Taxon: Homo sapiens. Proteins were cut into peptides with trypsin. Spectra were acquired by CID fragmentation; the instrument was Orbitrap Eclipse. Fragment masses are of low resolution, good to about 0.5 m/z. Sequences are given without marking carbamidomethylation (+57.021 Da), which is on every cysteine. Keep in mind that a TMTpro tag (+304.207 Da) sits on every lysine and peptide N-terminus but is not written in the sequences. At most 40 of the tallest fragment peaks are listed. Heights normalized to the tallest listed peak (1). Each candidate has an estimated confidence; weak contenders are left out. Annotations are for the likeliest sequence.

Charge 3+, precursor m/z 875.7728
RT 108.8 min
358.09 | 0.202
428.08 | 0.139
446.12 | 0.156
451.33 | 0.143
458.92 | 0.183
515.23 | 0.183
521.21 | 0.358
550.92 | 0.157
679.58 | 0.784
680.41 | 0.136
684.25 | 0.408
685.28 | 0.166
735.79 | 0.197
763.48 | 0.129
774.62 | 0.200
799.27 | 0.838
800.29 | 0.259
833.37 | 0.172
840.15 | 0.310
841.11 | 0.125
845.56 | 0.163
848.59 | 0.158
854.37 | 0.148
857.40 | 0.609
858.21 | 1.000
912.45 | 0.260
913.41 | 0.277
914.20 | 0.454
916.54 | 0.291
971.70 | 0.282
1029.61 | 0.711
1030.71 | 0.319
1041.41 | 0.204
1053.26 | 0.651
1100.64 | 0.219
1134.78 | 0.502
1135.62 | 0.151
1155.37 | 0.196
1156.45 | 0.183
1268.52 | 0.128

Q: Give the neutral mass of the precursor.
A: Computed: 2624.297 Da. Method: (m/z − 1.00728) × 3.

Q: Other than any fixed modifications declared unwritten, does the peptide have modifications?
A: The answer is no.

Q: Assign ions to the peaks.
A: y3 (358.09), y4 (521.21), y5 (684.25), y6 (799.27), y7 (912.45), y8 (1041.41), y9 (1155.37), y10 (1268.52), y12 2+ (763.48), b5 (845.56), b6 (916.54), b6 2+ (458.92), b7 (1029.61), b8 (1100.64), b8 2+ (550.92), b10 2+ (679.58), b11 2+ (735.79), b13 2+ (857.40), b14 2+ (914.20), b15 2+ (971.70), b16 2+ (1053.26), b17 2+ (1134.78), b13-H2O 2+ (848.59), b2-H2O or b7 2+ (515.23), y5 13C (685.28), y6 13C (800.29), b7 13C (1030.71)

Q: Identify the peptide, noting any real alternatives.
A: VEQIAAIAQELNELDYYDSH 99%

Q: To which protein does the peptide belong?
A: Alpha-actinin-4 (ACTN4, O43707), residues 470 to 489.

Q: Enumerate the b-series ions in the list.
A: b5, b6, b7, b8, b10, b11, b13, b14, b15, b16 and b17.

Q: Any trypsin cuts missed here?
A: It has none.

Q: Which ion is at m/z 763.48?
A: The ion y12 2+ gives the peak at m/z 763.48; it corresponds to the last 12 residues (QELNELDYYDSH), charge 2+.